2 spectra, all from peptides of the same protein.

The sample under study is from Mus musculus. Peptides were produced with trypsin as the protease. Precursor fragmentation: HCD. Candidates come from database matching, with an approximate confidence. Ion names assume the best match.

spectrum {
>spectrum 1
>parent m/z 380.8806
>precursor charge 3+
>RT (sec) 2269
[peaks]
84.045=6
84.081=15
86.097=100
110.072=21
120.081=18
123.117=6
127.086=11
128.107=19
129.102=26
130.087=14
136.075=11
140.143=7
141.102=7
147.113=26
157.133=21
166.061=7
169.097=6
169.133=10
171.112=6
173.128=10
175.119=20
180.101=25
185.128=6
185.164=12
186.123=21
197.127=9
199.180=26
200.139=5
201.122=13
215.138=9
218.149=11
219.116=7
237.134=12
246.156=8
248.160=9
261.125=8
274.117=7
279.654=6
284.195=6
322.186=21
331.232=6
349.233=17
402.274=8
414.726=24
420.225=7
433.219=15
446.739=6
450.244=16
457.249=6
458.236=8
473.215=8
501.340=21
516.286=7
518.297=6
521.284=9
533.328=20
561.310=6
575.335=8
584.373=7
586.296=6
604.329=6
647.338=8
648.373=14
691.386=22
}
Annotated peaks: 175.119 y1 +R | 322.186 y2 +F | 521.284 y4 +AQ | 414.726 y7²⁺ +HGL | 450.244 b4 | 691.386 b7 +GLA | 433.219 b4-NH3 | 186.123 a2 | 84.045 imm. Q-NH3 | 86.097 imm. L/I | 110.072 imm. H | 120.081 imm. F
ID: NVVHGLAQFR [99%]

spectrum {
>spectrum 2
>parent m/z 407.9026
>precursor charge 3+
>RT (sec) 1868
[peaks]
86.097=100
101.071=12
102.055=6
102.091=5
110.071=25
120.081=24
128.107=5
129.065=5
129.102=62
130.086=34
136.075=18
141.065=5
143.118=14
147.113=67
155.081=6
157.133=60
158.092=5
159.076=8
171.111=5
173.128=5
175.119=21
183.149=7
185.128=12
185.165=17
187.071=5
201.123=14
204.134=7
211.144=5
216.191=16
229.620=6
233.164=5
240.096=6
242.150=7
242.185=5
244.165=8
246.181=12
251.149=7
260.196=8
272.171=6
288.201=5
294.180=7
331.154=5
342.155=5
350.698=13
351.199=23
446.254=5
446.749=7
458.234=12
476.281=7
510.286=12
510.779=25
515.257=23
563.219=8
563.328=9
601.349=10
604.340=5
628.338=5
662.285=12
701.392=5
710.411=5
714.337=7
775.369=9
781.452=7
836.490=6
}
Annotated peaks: 147.113 y1 +K | 246.181 y2 +V | 710.411 y6 | 781.452 y7 +A | 185.128 b2 +AL | 129.102 y1-H2O | 130.086 y1-NH3 | 446.254 y8-H2O²⁺ | 446.749 y8-NH3²⁺ | 510.286 y9-H2O²⁺ | 510.779 y9-NH3²⁺ | 157.133 a2 | 242.150 internal-LQ | 86.097 imm. L/I | 101.071 imm. Q | 110.071 imm. H
ID: ALQQAHDVLVK [99%]

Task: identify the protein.
DENN domain-containing protein 4C (Dennd4c, A6H8H2).